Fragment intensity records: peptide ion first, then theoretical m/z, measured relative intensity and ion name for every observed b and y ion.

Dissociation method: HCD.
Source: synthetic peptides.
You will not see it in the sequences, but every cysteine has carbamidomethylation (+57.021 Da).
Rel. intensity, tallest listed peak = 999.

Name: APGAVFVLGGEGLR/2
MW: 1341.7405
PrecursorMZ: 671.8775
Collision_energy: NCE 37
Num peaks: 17
169.097 175 b2+
175.119 331 y1+
226.119 731 b3+
297.156 316 b4+
345.224 187 y3+
351.201 94 y7++
396.224 88 b5+
531.289 62 y5+
543.293 72 b6+
588.310 348 y6+
636.359 117 y13++
701.394 545 y7+
800.462 407 y8+
947.531 999 y9+
1046.599 355 y10+
1117.636 61 y11+
1174.658 280 y12+

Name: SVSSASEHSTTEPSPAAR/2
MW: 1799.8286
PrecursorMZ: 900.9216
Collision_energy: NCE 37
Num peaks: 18
175.119 174 y1+
187.108 232 b2+
414.246 88 y4+
577.283 95 y11++
598.331 999 y6+
727.373 74 y7+
785.342 85 b8+
807.871 54 y16++
828.421 321 y8+
872.374 69 b9+
929.469 326 y9+
1016.501 875 y10+
1153.560 422 y11+
1203.512 52 b12+
1282.602 93 y12+
1369.634 178 y13+
1440.671 75 y14+
1527.703 53 y15+

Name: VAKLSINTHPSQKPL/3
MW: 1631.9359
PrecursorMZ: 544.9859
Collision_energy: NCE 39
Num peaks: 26
132.102 23 y1+
171.113 88 b2+
229.155 999 y2+
299.208 42 b3+
335.200 54 y6++
357.250 68 y3+
403.730 17 y7++
412.292 100 b4+
485.308 10 y4+
499.324 16 b5+
511.275 38 y9++
567.817 9 y10++
572.340 28 y5+
611.333 54 y11++
612.408 10 b6+
667.875 31 y12++
669.393 150 y6+
726.451 6 b7+
731.922 7 y13++
767.441 7 y14++
806.452 19 y7+
827.499 7 b8+
907.500 27 y8+
1021.543 21 y9+
1134.627 12 y10+
1221.659 19 y11+

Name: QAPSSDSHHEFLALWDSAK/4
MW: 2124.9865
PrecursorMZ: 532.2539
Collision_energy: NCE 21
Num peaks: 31
147.113 29 y1+
200.103 93 b2+
218.150 19 y2+
303.648 214 y5++
305.182 74 y3+
360.190 259 y6++
395.708 71 y7++
408.507 41 b11+++
420.209 310 y4+
446.202 144 b12+++
452.250 16 y8++
469.881 171 b13+++
507.576 34 b14+++
514.256 38 y13+++
538.723 31 b10++
569.602 11 b15+++
606.288 999 y5+
612.257 215 b11++
636.955 18 b17+++
642.971 379 y17+++
658.835 10 y11++
666.650 19 y18+++
668.799 287 b12++
704.318 849 b13++
719.372 350 y6+
760.860 117 b14++
790.409 236 y7+
828.394 10 y14++
871.910 11 y15++
903.493 18 y8+
1050.562 12 y9+

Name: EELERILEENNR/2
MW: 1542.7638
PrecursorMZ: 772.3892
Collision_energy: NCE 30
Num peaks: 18
175.119 487 y1+
259.092 135 b2+
289.162 696 y2+
403.205 404 y3+
522.283 547 y8++
532.247 560 y4+
643.347 999 y10++
657.320 114 b5+
661.290 194 y5+
707.868 686 y11++
770.404 51 b6+
774.374 322 y6+
883.488 128 b7+
887.458 307 y7+
1012.531 431 b8+
1141.573 275 b9+
1255.616 49 b10+
1369.659 168 b11+

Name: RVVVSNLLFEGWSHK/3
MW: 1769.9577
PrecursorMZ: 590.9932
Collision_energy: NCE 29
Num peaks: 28
147.113 34 y1+
271.176 9 b5++
284.172 71 y2+
307.656 20 y5++
328.198 29 b6++
355.245 48 b3+
371.204 88 y3+
372.177 23 y6++
384.740 192 b7++
441.282 80 b8++
445.711 206 y7++
454.314 84 b4+
502.253 91 y8++
514.816 21 b9++
541.346 52 b5+
557.283 57 y4+
558.795 22 y9++
614.305 380 y5+
655.389 932 b6+
743.347 394 y6+
768.473 962 b7+
881.557 415 b8+
890.416 999 y7+
1003.500 250 y8+
1028.625 42 b9+
1116.584 8 y9+
1157.668 8 b10+
1214.689 10 b11+

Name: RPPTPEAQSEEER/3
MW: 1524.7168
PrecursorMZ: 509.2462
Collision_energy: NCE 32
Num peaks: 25
175.119 109 y1+
226.634 9 b4++
254.161 135 b2+
275.161 39 b5++
304.162 191 y2+
325.143 25 y5++
339.682 79 b6++
375.201 210 b7++
389.172 12 y6++
424.691 8 y7++
433.204 236 y3+
439.230 88 b8++
452.262 708 b4+
482.746 47 b9++
537.739 80 y9++
562.247 239 y4+
649.279 999 y5+
678.357 685 b6+
749.394 289 b7+
777.337 259 y6+
848.374 224 y7+
877.453 77 b8+
964.485 12 b9+
977.417 58 y8+
1074.470 24 y9+

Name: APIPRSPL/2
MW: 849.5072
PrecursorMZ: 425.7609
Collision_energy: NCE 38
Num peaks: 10
132.102 6 y1+
169.097 267 b2+
229.155 53 y2+
282.181 7 b3+
285.174 17 y5++
316.187 41 y3+
472.288 30 y4+
569.341 999 y5+
682.425 171 y6+
779.477 65 y7+

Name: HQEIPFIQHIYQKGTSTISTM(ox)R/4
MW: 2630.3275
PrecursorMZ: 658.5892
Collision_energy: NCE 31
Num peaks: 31
175.119 363 y1+
212.105 110 y3++
266.125 655 b2+
303.156 160 b5++
395.167 157 b3+
423.202 106 y3+
497.261 198 b8++
508.251 634 b4+
510.234 800 y4+
546.947 120 y14+++
549.285 296 y10++
565.791 503 b9++
605.304 194 b5+
607.653 153 b15+++
622.333 457 b10++
623.318 667 y5+
627.328 467 y16+++
694.846 345 y12++
708.702 459 y18+++
724.366 431 y6+
751.388 306 y13++
752.373 999 b6+
767.894 317 b12++
789.411 210 y20+++
811.398 526 y7+
819.917 316 y14++
831.941 214 b13++
860.452 249 b14++
865.457 331 b7+
969.467 483 y9+
993.515 334 b8+

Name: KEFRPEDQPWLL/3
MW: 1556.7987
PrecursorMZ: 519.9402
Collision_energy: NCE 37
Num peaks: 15
132.102 705 y1+
245.186 341 y2+
258.145 31 b2+
394.208 15 b6++
451.722 329 b7++
515.751 999 b8++
561.314 100 b4+
564.278 519 b9++
657.317 126 b10++
658.367 51 b5+
713.859 43 b11++
787.410 76 b6+
902.437 631 b7+
1030.495 716 b8+
1313.627 26 b10+

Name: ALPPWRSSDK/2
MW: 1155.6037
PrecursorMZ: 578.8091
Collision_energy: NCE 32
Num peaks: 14
147.113 70 y1+
185.128 40 b2+
262.140 4 y2+
282.181 5 b3+
389.696 10 y6++
436.204 4 y4+
438.222 178 y7++
486.749 999 y8++
543.291 5 y9++
592.305 6 y5+
778.384 28 y6+
875.437 180 y7+
972.490 169 y8+
1010.505 12 b9+

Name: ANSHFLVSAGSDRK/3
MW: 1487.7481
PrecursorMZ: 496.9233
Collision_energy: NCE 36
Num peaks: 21
147.113 94 y1+
152.111 44 y2++
186.087 74 b2+
253.140 69 y4++
279.127 14 b5++
281.651 142 y5++
303.214 263 y2+
317.169 154 y6++
360.685 91 y7++
410.178 161 b4+
418.241 73 y3+
557.247 481 b5+
562.294 999 y5+
633.331 506 y6+
670.331 599 b6+
720.363 992 y7+
769.399 107 b7+
819.432 129 y8+
856.431 46 b8+
932.516 67 y9+
1079.584 94 y10+

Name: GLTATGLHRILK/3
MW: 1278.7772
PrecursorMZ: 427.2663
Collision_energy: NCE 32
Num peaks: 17
147.113 302 y1+
171.113 266 b2+
187.144 42 y3++
260.197 103 y2+
272.160 76 b3+
333.724 54 y5++
343.198 25 b4+
373.281 29 y3+
418.777 149 y7++
469.301 604 y8++
504.819 387 y9++
529.382 86 y4+
555.343 999 y10++
666.441 193 y5+
779.525 28 y6+
836.547 145 y7+
937.594 137 y8+

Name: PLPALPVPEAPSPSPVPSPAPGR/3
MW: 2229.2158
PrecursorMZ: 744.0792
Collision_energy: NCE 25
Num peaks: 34
175.119 20 y1+
211.144 71 b2+
249.145 79 y5++
308.197 11 b3+
329.193 61 y3+
341.188 499 y7++
379.234 148 b4+
439.248 140 y9++
492.318 426 b5+
497.283 174 y5+
531.291 330 y11++
574.807 14 y12++
584.315 49 y6+
589.371 45 b6+
623.333 330 y13++
658.852 159 y14++
681.368 999 y7+
688.439 644 b7+
771.899 801 y16++
780.436 36 y8+
869.960 190 y18++
877.489 240 y9+
914.535 56 b9+
926.502 15 y19++
964.521 40 y10+
985.572 184 b10+
1010.547 40 y21++
1061.574 126 y11+
1148.606 21 y12+
1169.656 118 b12+
1245.659 113 y13+
1316.696 16 y14+
1353.741 94 b14+
1549.862 67 b16+